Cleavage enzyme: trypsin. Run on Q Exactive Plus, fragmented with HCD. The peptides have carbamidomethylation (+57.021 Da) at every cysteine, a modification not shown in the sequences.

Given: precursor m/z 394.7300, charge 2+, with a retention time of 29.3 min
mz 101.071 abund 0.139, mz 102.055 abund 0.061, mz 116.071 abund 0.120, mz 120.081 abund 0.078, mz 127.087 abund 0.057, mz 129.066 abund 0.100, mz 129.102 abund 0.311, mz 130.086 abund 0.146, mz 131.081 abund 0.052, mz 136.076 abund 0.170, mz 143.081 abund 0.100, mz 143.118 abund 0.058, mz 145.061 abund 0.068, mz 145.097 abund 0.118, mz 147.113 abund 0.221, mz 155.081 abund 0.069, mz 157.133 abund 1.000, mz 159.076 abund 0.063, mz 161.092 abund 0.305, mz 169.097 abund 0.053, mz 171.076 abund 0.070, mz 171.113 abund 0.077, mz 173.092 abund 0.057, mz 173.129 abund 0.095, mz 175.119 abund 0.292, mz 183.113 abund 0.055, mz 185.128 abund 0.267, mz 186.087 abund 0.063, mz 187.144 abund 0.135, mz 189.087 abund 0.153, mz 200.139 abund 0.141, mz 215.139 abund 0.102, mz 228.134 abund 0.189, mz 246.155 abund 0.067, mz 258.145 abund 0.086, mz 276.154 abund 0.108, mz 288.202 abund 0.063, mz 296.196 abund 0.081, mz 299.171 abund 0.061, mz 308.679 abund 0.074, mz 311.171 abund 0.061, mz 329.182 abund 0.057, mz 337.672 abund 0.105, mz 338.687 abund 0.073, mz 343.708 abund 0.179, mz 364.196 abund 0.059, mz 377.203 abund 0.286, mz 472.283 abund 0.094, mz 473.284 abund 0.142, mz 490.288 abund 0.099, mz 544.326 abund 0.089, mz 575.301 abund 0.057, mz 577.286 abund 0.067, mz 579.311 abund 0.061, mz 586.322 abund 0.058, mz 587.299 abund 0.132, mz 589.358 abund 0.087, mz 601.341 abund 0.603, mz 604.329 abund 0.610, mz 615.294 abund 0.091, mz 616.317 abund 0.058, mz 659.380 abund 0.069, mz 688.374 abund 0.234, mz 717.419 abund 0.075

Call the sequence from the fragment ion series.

Precursor (2+) at m/z 394.7300: neutral mass 787.445 Da.

The y ladder begins at 19.018 (water plus a proton) and is read from the C-terminus:
y1 147.113: +128.095 = K
y2 276.154: +129.041 = E
y3 377.203: +101.049 = T
y4 490.288: +113.085 = L/I
y5 604.329: +114.041 = N
y6 717.419: +113.090 = L/I
Gap between the last y ion and the whole peptide (MH+): 71.03 = A

Take a proton (1.007) as the start and read the b series from the N-terminus:
b2 185.128: +184.121 = a gap (could be A + L/I, in either order)
b3 299.171: +114.043 = N

The peptide that matches is ALNLTEK, with a calculated mass of 787.444 Da. The mass differences alone cannot distinguish L from I.

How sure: 99%
Peak annotations: 147.113 -> y1 | 276.154 -> y2 | 377.203 -> y3 | 490.288 -> y4 | 604.329 -> y5 | 717.419 -> y6 | 185.128 -> b2 | 299.171 -> b3 | 129.102 -> y1-H2O | 130.086 -> y1-NH3 | 258.145 -> y2-H2O | 586.322 -> y5-H2O | 587.299 -> y5-NH3 | 157.133 -> a2 | 311.171 -> NLT-H2O internal | 329.182 -> NLT internal | 102.055 -> imm. E